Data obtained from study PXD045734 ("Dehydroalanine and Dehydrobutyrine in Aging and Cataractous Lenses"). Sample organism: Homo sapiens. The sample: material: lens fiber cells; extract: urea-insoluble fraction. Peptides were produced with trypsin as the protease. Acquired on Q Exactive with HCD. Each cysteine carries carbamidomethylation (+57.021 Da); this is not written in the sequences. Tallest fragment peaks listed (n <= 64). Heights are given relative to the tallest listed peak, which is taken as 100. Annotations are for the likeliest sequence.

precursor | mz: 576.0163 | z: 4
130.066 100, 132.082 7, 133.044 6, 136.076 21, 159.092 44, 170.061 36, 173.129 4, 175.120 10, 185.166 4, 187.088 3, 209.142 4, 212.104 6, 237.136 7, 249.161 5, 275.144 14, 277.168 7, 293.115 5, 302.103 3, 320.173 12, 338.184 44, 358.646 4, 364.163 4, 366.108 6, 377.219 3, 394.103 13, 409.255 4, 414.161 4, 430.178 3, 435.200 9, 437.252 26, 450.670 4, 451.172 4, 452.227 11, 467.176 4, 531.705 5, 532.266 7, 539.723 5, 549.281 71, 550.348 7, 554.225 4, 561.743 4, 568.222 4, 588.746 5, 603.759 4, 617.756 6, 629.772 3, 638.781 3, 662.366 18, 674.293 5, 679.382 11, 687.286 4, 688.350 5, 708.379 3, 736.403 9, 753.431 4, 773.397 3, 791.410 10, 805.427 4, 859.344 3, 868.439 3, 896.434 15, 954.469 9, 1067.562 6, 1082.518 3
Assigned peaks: -
Proposed sequence: none found